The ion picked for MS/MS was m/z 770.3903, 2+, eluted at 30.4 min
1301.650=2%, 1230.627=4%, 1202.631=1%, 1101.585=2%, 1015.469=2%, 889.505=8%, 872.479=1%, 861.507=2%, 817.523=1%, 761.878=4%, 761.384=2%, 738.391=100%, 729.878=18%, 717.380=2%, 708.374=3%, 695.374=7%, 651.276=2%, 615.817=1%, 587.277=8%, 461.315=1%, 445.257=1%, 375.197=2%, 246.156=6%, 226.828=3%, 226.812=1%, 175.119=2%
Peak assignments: 738.391 -> parent-CH4SO^2 | 889.505 -> b5 | 587.277 -> y5-CH4SO | 246.156 -> y2 | 1230.627 -> b8-CH4SO | 761.878 -> parent-NH3^2 | 175.119 -> y1 | 861.507 -> a5 | 761.384 -> parent-H2O^2 | 375.197 -> y3 | 1015.469 -> y9-CH4SO | 1101.585 -> b7-CH4SO | 651.276 -> y5 | 445.257 -> b5^2 | 461.315 -> b1 | 872.479 -> b5-NH3
Best match: (+304.21)-RIEADM(+15.99)EEAR [0.99]
Formula: C56[13C]7H107N17[15N]2O23S
Calculated monoisotopic mass: 1538.7683 Da
Matched intensity: 79%
Order taken from the database: I2-D5, M6-E7

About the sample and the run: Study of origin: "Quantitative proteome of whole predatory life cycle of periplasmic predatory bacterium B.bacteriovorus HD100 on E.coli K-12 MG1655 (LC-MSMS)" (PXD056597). The specimen is from Bdellovibrio bacteriovorus HD100. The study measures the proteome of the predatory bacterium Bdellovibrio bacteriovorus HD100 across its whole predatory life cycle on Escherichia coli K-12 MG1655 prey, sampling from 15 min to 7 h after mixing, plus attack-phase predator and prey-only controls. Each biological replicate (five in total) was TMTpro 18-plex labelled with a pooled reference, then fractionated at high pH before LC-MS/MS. Conditions of this sample: strain: HD100 and K-12 MG1655; material: cell pellet; genotype: wild type; medium: Ca/HEPES buffer. Peptides were produced with trypsin as the protease. Data acquired on Orbitrap Fusion Lumos.